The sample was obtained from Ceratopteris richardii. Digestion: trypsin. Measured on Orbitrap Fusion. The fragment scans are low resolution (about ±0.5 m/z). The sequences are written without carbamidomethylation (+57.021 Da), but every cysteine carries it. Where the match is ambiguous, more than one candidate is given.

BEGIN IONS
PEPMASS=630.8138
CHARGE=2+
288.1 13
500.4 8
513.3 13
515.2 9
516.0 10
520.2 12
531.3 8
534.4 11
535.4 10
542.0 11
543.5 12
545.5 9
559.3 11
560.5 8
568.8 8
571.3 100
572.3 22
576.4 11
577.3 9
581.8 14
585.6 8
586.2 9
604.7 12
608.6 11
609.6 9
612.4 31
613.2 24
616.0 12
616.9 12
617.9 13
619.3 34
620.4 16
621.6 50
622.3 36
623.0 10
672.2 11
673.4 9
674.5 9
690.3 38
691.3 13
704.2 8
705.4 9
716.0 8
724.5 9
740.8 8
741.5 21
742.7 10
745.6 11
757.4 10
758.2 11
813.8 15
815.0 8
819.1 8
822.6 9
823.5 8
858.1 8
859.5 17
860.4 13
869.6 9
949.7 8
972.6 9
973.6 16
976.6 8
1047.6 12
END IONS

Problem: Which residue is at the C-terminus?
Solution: Arginine, symbol R.

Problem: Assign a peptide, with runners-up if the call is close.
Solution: {"FDEQGLPADLR": "confident"}

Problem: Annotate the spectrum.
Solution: 288.1 = y2; 520.2 = b4; 571.3 = y5; 572.3 = y5 isotope; 621.6 = prec-18^2+; 690.3 = b6; 691.3 = b6 isotope; 741.5 = y7; 869.6 = y8; 973.6 = b9